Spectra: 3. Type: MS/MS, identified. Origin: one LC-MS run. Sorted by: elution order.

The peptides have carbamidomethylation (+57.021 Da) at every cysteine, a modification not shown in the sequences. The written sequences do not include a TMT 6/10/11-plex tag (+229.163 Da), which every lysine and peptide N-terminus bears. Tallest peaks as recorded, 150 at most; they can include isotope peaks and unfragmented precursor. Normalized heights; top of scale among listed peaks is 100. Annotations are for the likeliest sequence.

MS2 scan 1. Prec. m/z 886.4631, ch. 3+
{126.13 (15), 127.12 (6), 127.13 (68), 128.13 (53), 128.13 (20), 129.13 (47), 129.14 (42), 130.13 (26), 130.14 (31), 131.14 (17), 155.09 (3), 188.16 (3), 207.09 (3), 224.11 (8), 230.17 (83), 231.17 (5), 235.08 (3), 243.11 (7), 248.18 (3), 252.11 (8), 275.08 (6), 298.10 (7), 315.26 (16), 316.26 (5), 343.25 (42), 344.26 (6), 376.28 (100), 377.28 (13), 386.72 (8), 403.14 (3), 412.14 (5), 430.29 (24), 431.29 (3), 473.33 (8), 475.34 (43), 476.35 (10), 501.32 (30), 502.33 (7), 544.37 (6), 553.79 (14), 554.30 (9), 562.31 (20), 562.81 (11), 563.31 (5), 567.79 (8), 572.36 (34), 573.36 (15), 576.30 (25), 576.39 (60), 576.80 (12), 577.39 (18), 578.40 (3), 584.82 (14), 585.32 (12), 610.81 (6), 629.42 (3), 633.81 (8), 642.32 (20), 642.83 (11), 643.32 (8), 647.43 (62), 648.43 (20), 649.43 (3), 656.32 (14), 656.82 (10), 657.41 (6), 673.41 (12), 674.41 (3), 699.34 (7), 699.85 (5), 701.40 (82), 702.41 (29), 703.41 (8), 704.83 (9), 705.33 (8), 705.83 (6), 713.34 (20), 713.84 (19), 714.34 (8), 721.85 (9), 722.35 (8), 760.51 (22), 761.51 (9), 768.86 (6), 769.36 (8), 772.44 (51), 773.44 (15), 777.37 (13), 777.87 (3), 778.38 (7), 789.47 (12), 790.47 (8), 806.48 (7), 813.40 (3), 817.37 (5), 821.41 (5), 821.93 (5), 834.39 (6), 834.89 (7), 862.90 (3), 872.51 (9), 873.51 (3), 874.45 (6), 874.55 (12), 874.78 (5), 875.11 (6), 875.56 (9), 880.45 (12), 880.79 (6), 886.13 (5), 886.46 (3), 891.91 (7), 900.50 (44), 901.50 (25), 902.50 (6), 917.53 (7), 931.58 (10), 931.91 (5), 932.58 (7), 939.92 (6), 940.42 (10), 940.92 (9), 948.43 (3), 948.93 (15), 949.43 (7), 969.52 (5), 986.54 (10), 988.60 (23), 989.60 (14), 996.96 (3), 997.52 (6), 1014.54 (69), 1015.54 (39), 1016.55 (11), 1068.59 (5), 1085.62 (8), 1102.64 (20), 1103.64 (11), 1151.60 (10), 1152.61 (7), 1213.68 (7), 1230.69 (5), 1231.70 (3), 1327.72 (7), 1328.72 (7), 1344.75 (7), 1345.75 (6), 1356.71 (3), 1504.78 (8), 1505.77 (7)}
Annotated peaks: 126.13: reporter ion, 127.12: reporter ion, 127.13: reporter ion, 128.13: reporter ion, 128.13: reporter ion, 129.13: reporter ion, 129.14: reporter ion, 130.13: reporter ion, 130.14: reporter ion, 131.14: reporter ion, 224.11: NH-CO internal, 230.17: tag ion, 231.17: tag ion+i, 243.11: QN internal, 252.11: NH internal, 275.08: CN internal, 298.10: HC internal, 315.26: a1, 316.26: a1+i, 343.25: b1, 344.26: b1+i, 376.28: y1, 377.28: y1+i, 403.14: CNQ internal, 412.14: NHC internal, 430.29: b2, 431.29: b2+i, 473.33: a3, 475.34: y2, 476.35: y2+i, 501.32: b3, 502.33: b3+i, 544.37: a4, 567.79: b9-NH3^2, 572.36: b4, 573.36: b4+i, 576.30: b9^2, 576.39: y3, 576.80: b9^2+i, 577.39: y3+i, 578.40: y3+2i, 629.42: y4-H2O, 647.43: y4, 648.43: y4+i, 649.43: y4+2i, 656.32: b10^2, 656.82: b10^2+i, 673.41: a5, 674.41: a5+i, 701.40: b5, 702.41: b5+i, 703.41: b5+2i, 704.83: b11-NH3^2, 705.33: b11-NH3^2+i, 705.83: b11-NH3^2+2i, 713.34: b11^2, 713.84: b11^2+i, 714.34: b11^2+2i, 760.51: y5, 761.51: y5+i, 768.86: b12-NH3^2, 769.36: b12-NH3^2+i, 772.44: b6, 773.44: b6+i, 777.37: b12^2, 777.87: b12^2+i, 778.38: b12^2+2i, 834.39: b13^2, 834.89: b13^2+i, 862.90: b14^2, 872.51: a7, 873.51: a7+i, 874.55: y6, 875.56: y6+i, 900.50: b7, 901.50: b7+i, 902.50: b7+2i, 931.58: y7, 932.58: y7+i, 939.92: b16-NH3^2, 940.42: b16-NH3^2+i, 940.92: b16-NH3^2+2i, 948.43: b16^2, 948.93: b16^2+i, 949.43: b16^2+2i, 986.54: a8, 988.60: y8, 989.60: y8+i, 997.52: b8-NH3, 1014.54: b8, 1015.54: b8+i, 1016.55: b8+2i, 1085.62: y9-NH3, 1102.64: y9, 1103.64: y9+i, 1151.60: b9, 1152.61: b9+i, 1213.68: y10-NH3, 1230.69: y10, 1231.70: y10+i, 1327.72: y11-NH3, 1328.72: y11-NH3+i, 1344.75: y11, 1345.75: y11+i, 1504.78: y12, 1505.77: y12+i
Putative peptide: LSAAEAQNHCNQNGGNLATVK at M+2
Estimated confidence: 0.99
From protein: Complement component C1q receptor (CD93, Q9NPY3)
Position in protein: 44-64

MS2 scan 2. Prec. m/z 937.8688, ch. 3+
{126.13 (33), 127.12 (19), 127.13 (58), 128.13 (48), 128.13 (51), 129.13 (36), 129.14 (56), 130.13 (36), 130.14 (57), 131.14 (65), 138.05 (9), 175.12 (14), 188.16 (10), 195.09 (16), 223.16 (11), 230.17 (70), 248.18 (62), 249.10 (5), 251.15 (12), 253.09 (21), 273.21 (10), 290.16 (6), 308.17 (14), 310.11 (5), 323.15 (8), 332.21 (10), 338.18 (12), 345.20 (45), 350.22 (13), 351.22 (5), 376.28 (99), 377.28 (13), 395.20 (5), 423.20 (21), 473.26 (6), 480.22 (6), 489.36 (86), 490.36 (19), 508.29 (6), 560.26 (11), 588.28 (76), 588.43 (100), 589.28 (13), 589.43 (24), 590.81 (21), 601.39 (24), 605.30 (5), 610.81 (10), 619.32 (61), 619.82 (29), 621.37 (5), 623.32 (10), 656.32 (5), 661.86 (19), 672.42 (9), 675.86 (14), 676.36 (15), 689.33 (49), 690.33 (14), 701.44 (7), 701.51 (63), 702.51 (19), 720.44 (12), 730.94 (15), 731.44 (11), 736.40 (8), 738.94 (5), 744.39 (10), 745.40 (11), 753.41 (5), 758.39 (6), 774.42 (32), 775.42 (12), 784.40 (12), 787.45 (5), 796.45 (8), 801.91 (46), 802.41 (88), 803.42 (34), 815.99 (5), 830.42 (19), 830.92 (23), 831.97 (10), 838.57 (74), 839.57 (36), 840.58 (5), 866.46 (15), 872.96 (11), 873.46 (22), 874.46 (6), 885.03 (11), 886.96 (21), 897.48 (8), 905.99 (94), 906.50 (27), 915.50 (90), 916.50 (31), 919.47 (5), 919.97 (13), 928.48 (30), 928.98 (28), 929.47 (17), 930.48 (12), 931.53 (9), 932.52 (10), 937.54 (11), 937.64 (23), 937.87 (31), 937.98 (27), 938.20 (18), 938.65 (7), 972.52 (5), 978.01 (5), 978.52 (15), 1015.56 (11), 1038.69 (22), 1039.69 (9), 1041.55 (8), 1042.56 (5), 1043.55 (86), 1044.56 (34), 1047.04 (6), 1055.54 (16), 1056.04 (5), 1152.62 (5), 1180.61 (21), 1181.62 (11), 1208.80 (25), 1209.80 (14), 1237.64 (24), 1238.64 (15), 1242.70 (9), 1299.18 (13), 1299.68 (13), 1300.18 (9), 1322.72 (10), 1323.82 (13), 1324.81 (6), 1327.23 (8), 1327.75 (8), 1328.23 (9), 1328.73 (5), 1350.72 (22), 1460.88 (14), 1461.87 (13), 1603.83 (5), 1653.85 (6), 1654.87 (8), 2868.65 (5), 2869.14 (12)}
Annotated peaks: 126.13: reporter ion, 127.12: reporter ion, 127.13: reporter ion, 128.13: reporter ion, 128.13: reporter ion, 129.13: reporter ion, 129.14: reporter ion, 130.13: reporter ion, 130.14: reporter ion, 131.14: reporter ion, 195.09: HG internal, 223.16: IH-CO internal, 230.17: tag ion, 251.15: IH internal, 253.09: HD internal, 308.17: HGI internal, 310.11: HDG internal, 323.15: QHG internal, 338.18: TVH internal, 345.20: b1, 350.22: VHL internal, 351.22: VHL internal+i, 376.28: y1, 377.28: y1+i, 423.20: GIHD internal, 473.26: b2, 489.36: y2, 490.36: y2+i, 588.28: b3, 588.43: y3, 589.28: b3+i, 589.43: y3+i, 590.81: b8^2, 610.81: b9-NH3^2, 619.32: b9^2, 619.82: b9^2+i, 675.86: b10^2, 676.36: b10^2+i, 689.33: b4, 690.33: b4+i, 701.51: y4, 702.51: y4+i, 730.94: y11^2, 731.44: y11^2+i, 744.39: b11^2, 774.42: a5, 775.42: a5+i, 784.40: b5-H2O, 801.91: b12^2, 802.41: b5, 803.42: b5+i, 815.99: y13^2, 830.42: b13^2, 830.92: b13^2+i, 838.57: y5, 839.57: y5+i, 840.58: y5+2i, 886.96: b14^2, 897.48: b6-H2O, 915.50: b6, 916.50: b6+i, 928.48: b15-H2O^2, 928.98: b15-H2O^2+i, 931.53: parent-H2O^3, 937.54: parent^3, 937.87: parent^3+i, 938.20: parent^3+2i, 978.01: b16-H2O^2, 978.52: b16-H2O^2+i, 1015.56: a7, 1038.69: y7, 1043.55: b7, 1044.56: b7+i, 1047.04: b17-NH3^2, 1055.54: b17^2, 1056.04: b17^2+i, 1152.62: b19-H2O^2, 1180.61: b8, 1181.62: b8+i, 1208.80: y9, 1209.80: y9+i, 1237.64: b9, 1238.64: b9+i, 1323.82: y10, 1324.81: y10+i, 1350.72: b10, 1460.88: y11, 1461.87: y11+i
Putative peptide: DQDTLIQHGIHDGLTVHLVIK at M+1
Estimated confidence: 0.99
From protein: Ubiquilin-2 (UBQLN2, Q9UHD9)
Position in protein: 83-103

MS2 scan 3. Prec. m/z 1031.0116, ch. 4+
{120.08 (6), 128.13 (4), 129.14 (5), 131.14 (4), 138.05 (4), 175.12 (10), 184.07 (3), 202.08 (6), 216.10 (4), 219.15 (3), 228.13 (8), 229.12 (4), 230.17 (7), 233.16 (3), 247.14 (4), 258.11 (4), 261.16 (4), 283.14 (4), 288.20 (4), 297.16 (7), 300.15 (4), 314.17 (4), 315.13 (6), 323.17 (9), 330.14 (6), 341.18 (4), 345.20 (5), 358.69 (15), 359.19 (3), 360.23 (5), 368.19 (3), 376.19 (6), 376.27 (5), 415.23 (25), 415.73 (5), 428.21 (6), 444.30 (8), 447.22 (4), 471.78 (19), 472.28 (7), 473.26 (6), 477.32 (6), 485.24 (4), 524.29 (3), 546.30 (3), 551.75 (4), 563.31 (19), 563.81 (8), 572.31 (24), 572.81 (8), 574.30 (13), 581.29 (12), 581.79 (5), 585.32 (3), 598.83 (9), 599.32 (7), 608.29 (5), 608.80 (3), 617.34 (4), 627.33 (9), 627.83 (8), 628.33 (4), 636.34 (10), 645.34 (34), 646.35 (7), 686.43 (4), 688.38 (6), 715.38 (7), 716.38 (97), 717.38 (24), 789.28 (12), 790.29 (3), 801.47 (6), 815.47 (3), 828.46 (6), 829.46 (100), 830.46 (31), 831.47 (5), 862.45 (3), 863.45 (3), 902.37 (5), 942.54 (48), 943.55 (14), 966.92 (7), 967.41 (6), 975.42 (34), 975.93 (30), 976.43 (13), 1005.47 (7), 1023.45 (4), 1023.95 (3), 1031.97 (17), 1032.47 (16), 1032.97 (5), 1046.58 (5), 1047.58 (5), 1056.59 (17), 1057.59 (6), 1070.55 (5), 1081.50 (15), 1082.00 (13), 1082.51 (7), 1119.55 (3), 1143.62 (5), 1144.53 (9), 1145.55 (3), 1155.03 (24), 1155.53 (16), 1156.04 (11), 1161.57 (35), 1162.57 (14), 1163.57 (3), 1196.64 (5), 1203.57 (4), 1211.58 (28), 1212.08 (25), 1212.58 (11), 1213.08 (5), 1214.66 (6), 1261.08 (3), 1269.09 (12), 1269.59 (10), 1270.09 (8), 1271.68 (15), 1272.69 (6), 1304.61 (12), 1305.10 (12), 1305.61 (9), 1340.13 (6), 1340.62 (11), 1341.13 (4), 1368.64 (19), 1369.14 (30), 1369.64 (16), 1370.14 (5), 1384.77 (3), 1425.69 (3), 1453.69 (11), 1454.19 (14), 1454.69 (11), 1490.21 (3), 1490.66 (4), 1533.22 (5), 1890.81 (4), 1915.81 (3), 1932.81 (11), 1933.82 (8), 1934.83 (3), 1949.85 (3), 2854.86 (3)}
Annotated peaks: 120.08: imm(F), 128.13: reporter ion, 129.14: reporter ion, 131.14: reporter ion, 175.12: y1, 184.07: NS-H2O internal, 202.08: NS internal, 216.10: SAG internal, 219.15: FV-CO internal, 228.13: LN internal, 229.12: DL internal, 230.17: tag ion, 233.16: LF-CO internal, 247.14: FV internal, 258.11: AAD internal, 261.16: LF internal, 283.14: PAN internal, 288.20: y2, 300.15: ADL internal, 315.13: GAAD internal, 330.14: NSAG internal, 345.20: b1, 360.23: LFV internal, 376.19: DLF internal, 444.30: y3, 447.22: ADLF internal, 473.26: b2, 574.30: b3, 581.29: y9^2, 581.79: y9^2+i, 617.34: a4, 627.33: b4-H2O, 628.33: b4-H2O+i, 645.34: b4, 646.35: b4+i, 686.43: y5, 688.38: a5, 716.38: b5, 717.38: b5+i, 801.47: a6, 815.47: y6, 829.46: b6, 830.46: b6+i, 831.47: b6+2i, 942.54: b7, 943.55: b7+i, 966.92: y17-NH3^2, 967.41: y17-NH3^2+i, 975.42: y17^2, 975.93: y17^2+i, 976.43: y17^2+2i, 1023.45: y18-NH3^2, 1023.95: y18-NH3^2+i, 1056.59: b8, 1057.59: b8+i, 1081.50: y19^2, 1082.00: y19^2+i, 1082.51: y19^2+2i, 1143.62: b9, 1144.53: y9-NH3, 1145.55: y9-NH3+i, 1155.03: y20^2, 1155.53: y20^2+i, 1156.04: y20^2+2i, 1161.57: y9, 1162.57: y9+i, 1163.57: y9+2i, 1196.64: b10-H2O, 1211.58: y21^2, 1212.08: y21^2+i, 1212.58: y21^2+2i, 1213.08: y21^2+3i, 1214.66: b10, 1269.09: y22^2, 1269.59: y22^2+i, 1270.09: y22^2+2i, 1271.68: b11, 1272.69: b11+i, 1304.61: y23^2, 1305.10: y23^2+i, 1305.61: y23^2+2i, 1340.13: y24^2, 1340.62: y24^2+i, 1341.13: y24^2+2i, 1368.64: y25^2, 1369.14: y25^2+i, 1369.64: y25^2+2i, 1370.14: y25^2+3i, 1384.77: b12, 1453.69: y27^2, 1454.19: y27^2+i, 1454.69: y27^2+2i, 1490.66: y13-NH3, 1932.81: y17-NH3, 1933.82: y17-NH3+i, 1934.83: y17-NH3+2i, 1949.85: y17
Putative peptide: DQTAALLNSAGLGAADLFVLPANCGSSDGCEELERLR at M+1
Estimated confidence: 0.99
From protein: Immunity-related GTPase family Q protein (IRGQ, Q8WZA9)
Position in protein: 129-165

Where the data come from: The sample under study is from Homo sapiens. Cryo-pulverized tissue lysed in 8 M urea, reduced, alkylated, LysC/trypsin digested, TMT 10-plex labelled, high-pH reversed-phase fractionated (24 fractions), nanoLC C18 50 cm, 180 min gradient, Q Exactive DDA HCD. Sample conditions: material: lung tissue; clinical group: never-smoker lung adenocarcinoma without EGFR or ALK alteration; extract: tryptic peptides, high-pH reversed-phase fraction, global proteome; fraction: 19. Digested with trypsin. MS2 spectra: HCD, acquired on Q Exactive.